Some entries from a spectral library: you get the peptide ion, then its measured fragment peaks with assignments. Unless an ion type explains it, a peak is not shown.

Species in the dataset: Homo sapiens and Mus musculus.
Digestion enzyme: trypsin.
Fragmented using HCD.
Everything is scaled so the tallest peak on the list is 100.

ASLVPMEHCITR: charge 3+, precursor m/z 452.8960
131.082	22	a_2
159.076	19	b_2
175.119	36	y_1
254.150	35	b_3-H2O
445.206	16	y_7 2+
492.258	19	y_4
493.730	100	y_8 2+
629.315	24	y_5
758.362	35	y_6
889.401	26	y_7
986.459	36	y_8
Estimated probability: 99%